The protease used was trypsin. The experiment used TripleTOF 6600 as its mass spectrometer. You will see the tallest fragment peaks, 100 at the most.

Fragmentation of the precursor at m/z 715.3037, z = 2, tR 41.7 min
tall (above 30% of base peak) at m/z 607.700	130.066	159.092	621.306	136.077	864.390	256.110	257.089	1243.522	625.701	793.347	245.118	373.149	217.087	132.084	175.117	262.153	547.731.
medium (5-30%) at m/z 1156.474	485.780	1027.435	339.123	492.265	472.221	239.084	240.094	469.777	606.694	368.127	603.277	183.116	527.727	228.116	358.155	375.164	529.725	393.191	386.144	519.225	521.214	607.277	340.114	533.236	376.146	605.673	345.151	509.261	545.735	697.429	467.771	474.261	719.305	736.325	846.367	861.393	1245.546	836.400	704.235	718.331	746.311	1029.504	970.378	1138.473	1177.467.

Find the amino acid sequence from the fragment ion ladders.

A precursor at m/z 715.3037 with charge 2+ means a neutral mass of 1428.593 Da.

Here is the y series, read from the C-terminus and starting from water plus a proton (19.018):
y1 175.117: +156.099 = R
y2 262.153: +87.036 = S
y3 393.191: +131.038 = M
y4 492.265: +99.074 = V
y5 621.306: +129.041 = E
y6 736.325: +115.019 = D
y7 793.347: +57.022 = G
y8 864.390: +71.043 = A
y9 1027.435: +163.045 = Y
y10 1156.474: +129.039 = E
y11 1243.522: +87.048 = S
End of the y ladder to MH+: 186.08 = W

So the match is WSEYAGDEVMSR, and its mass works out to 1428.598 Da.

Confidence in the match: 0.99
What each peak is:
imm W	159.092
y5	621.306
imm Y	136.077
y8	864.390
b2-18	256.110
y11	1243.522
y7	793.347
y1	175.117
y2	262.153
y10	1156.474
y9	1027.435
y4	492.265
a3	375.164
y3	393.191
y6-17	719.305
y6	736.325
y8-18	846.367
y6-18	718.331
y10-18	1138.473